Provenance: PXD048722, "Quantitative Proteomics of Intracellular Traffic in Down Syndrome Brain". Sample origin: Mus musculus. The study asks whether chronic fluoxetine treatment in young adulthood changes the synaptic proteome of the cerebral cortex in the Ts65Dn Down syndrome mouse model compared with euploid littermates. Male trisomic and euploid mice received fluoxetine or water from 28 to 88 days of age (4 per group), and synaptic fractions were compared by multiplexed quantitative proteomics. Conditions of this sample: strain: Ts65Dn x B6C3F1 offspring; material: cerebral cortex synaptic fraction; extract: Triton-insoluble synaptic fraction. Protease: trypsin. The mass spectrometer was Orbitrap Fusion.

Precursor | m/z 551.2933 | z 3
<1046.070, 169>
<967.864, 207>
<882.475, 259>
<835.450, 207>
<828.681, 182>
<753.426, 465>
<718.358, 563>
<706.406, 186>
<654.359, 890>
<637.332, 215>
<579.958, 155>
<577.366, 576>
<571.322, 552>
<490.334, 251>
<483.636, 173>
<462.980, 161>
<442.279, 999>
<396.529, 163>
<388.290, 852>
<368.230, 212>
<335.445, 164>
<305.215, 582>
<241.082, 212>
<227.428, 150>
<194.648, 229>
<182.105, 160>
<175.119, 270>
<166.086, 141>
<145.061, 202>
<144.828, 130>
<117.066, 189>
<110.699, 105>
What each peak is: 175.119: y1+ +R | 442.279: y4+ +GPL | 571.322: y5+ +E | 718.358: y6+ +M[Oxidation] | 145.061: b2+ +SG | 577.366: b3+ +K[TMTpro] | 706.406: b4+ +E | 835.450: b5+ +E | 368.230: y3-NH3+ | 654.359: y6-CH4SO+ | 753.426: y7-CH4SO+ | 882.475: y8-CH4SO+ | 117.066: a2+ | 305.215: whole tag
Proposed peptide: SGK[TMTpro]EEVM[Oxidation]EGPLR
Estimated confidence: very strong, 99%
Modified residues: a TMTpro tag on K3 and oxidation on M7
Molecular formula: C63[13C]7H119N17[15N]2O24S
Explained intensity: 62%
Bond coverage: 8 of 11
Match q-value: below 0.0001
Protein match: Intercellular adhesion molecule 5 (Icam5, Q60625)
Order taken from the database: S1-G2, G9-L11